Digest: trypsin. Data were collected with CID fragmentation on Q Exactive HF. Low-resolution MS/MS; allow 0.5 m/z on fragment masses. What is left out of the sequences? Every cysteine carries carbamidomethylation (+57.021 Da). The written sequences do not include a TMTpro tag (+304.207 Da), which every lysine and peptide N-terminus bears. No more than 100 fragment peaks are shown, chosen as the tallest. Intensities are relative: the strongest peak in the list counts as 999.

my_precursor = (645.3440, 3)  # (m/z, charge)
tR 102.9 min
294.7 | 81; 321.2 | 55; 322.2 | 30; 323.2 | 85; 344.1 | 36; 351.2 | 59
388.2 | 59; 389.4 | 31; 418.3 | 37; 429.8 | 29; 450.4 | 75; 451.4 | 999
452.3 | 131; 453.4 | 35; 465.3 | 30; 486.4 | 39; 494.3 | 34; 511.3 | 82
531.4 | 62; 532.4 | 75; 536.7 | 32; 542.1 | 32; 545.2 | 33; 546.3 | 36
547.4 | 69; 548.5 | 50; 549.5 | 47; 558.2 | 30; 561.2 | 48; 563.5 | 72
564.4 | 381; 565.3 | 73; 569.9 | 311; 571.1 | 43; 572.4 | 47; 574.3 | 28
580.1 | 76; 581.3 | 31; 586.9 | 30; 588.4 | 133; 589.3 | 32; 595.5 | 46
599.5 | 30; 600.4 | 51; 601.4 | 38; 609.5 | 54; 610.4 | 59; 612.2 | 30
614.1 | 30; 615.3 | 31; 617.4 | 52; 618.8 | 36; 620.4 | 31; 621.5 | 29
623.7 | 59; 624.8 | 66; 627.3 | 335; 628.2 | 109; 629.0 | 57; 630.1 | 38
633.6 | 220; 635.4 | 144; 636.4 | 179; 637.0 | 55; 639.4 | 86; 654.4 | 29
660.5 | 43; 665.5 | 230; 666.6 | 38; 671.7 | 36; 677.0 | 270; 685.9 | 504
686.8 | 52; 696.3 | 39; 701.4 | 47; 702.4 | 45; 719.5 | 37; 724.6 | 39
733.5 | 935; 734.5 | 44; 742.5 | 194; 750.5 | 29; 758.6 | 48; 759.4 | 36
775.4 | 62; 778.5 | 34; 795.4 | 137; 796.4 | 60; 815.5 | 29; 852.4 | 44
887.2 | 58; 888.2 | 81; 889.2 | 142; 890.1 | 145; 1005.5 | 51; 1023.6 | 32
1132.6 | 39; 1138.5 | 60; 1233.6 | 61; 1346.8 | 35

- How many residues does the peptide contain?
  12 amino acid residues.

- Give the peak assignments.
  451.4 y1 +K, 564.4 y2 +L, 665.5 y3 +T, 696.3 b3 +FED, 795.4 b4 +V, 852.4 b5 +G, 1023.6 b7 +GN, 1138.5 b8 +D, 569.9 b8^2+, 635.4 b9^2+ +M, 685.9 b10^2+ +T, 547.4 y2-NH3, 1005.5 b7-H2O, 677.0 b10-H2O^2+, 733.5 b11-H2O^2+, 639.4 precursor-H2O^3+, 565.3 y2 isotope, 666.6 y3 isotope

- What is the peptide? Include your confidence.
  FEDVGGNDMTLK (0.99)